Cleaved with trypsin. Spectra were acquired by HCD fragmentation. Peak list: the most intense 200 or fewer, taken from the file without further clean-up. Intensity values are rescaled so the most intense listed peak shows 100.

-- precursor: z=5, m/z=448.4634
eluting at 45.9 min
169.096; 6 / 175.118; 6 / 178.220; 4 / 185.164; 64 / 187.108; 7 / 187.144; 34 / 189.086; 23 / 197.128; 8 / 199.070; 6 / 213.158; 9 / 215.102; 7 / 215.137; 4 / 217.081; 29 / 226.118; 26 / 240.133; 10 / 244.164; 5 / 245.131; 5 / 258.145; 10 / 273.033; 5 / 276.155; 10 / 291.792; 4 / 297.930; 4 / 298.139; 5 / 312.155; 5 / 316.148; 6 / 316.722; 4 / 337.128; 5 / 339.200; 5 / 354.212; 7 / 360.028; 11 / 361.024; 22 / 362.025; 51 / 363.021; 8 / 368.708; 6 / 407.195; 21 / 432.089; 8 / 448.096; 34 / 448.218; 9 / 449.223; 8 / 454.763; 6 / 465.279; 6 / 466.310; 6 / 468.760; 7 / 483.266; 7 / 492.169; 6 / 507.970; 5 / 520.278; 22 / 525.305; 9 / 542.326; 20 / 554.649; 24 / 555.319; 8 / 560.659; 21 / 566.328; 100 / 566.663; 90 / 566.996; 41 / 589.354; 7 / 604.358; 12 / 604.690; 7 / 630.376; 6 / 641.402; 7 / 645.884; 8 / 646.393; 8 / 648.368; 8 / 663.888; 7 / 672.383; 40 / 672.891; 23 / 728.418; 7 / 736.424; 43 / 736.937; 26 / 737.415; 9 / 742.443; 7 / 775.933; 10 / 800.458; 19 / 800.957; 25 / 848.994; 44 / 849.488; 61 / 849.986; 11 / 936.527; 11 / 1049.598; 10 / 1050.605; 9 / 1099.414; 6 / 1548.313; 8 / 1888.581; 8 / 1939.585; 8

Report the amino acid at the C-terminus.
K, that is, lysine.

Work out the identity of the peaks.
185.164: a2, 213.158: b2, 258.145: y2-H2O, 276.155: y2, 298.139: int VDT-H2O, 316.148: int VDT, 339.200: int LPQ, 354.212: int PQK, 407.195: y3, 520.278: y4, 542.326: b5, 566.328: y14 3+, 566.663: y14 3+ iso1, 566.996: y14 3+ iso2, 630.376: y5-H2O, 648.368: y5, 663.888: y11-NH3 2+, 672.383: y11 2+, 672.891: y11 2+ iso1, 736.424: y12 2+, 800.458: y13 2+, 800.957: y13 2+ iso1, 848.994: y14 2+, 849.488: y14 2+ iso1, 849.986: y14 2+ iso2

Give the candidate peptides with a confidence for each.
LVDTLPQKPRESIIKLMEK - 0.99

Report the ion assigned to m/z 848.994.
m/z 848.994 is y14 2+: the last 14 residues (PQKPRESIIKLMEK), charge 2+.

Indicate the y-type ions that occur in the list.
y2, y3, y4, y5, y11, y12, y13 and y14.